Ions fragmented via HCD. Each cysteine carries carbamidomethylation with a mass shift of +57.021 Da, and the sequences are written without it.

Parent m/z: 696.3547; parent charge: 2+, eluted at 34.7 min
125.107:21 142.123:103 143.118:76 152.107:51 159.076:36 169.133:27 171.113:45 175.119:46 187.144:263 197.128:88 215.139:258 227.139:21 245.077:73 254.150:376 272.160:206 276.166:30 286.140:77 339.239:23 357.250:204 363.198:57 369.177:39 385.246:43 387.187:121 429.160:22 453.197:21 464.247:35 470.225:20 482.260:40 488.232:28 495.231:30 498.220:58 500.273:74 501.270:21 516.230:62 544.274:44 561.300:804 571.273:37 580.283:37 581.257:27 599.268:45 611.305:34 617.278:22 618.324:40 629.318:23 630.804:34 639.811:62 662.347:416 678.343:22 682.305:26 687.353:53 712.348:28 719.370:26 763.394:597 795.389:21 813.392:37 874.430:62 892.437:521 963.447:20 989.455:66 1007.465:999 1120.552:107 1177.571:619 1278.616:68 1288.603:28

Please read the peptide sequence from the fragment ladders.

Precursor neutral mass is 1390.695 Da (m/z 696.3547, charge state 2+).

Here is the y series, read from the C-terminus and starting from water plus a proton (19.018):
y1 175.119: +156.101 = R
y2 276.166: +101.047 = T
y3 363.198: +87.032 = S
y4 464.247: +101.049 = T
y5 561.300: +97.053 = P
y6 662.347: +101.047 = T
y7 763.394: +101.047 = T
y8 892.437: +129.043 = E
y9 1007.465: +115.028 = D
y10 1120.552: +113.087 = L/I
y11 1177.571: +57.019 = G
y12 1278.616: +101.045 = T
Difference between MH+ and the last y ion: 113.09 = L/I

Take a proton (1.007) as the start and read the b series from the N-terminus:
b2 215.139: +214.132 = maybe L/I + T; order not shown
b3 272.160: +57.021 = G
b4 385.246: +113.086 = L/I
b5 500.273: +115.027 = D
b6 629.318: +129.045 = E

Spectrum assigned to LTGLDETTPTSTR (calc. 1390.694 Da). The masses do not tell L from I, so that choice is not read from the ladders.

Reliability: 0.99
Assignments: 143.12 (int. GL-CO) | 159.08 (int. TG) | 171.11 (int. GL) | 175.12 (y1) | 187.14 (a2) | 197.13 (b2-H2O) | 215.14 (b2) | 245.08 (int. DE) | 254.15 (b3-H2O) | 272.16 (b3) | 276.17 (y2) | 286.14 (int. GLD) | 357.25 (a4) | 363.20 (y3) | 385.25 (b4) | 387.19 (int. TGLD) | 464.25 (y4) | 482.26 (b5-H2O) | 495.23 (y9-H2O^2) | 500.27 (b5) | 544.27 (y5-NH3) | 561.30 (y5) | 580.28 (y11-H2O^2) | 611.31 (b6-H2O) | 629.32 (b6) | 630.80 (y12-H2O^2) | 639.81 (y12^2) | 662.35 (y6) | 687.35 (precursor-H2O^2) | 712.35 (b7-H2O) | 763.39 (y7) | 813.39 (b8-H2O) | 874.43 (y8-H2O) | 892.44 (y8) | 989.46 (y9-H2O) | 1007.47 (y9) | 1120.55 (y10) | 1177.57 (y11) | 1278.62 (y12)